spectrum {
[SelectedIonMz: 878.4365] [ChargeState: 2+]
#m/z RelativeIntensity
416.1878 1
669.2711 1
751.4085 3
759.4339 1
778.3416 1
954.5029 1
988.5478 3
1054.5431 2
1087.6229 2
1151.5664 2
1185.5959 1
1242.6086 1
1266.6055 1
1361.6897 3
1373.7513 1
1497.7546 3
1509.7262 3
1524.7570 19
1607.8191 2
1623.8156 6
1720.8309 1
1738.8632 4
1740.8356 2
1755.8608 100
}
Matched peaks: y6 (751.4085), y9 +TTT (1054.5431), y10 +M (1185.5959), y11 +G (1242.6086), y15-NH3 (1623.8156), precursor (1755.8608)
Candidate: DAEVVGMTTTGAAK(hib)YR
How sure: speculative, 35%
Neutral mass: 1754.858 Da

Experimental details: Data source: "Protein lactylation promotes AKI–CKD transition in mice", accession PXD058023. Species of origin: Mus musculus. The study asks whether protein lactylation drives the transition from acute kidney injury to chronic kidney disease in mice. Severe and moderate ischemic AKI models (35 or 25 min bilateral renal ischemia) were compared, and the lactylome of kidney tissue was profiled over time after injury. Sample conditions: material: kidney. The protein sample was treated with trypsin for digestion. Acquired on timsTOF Pro. Charge deconvolution was applied to those fragments whose charge was readable.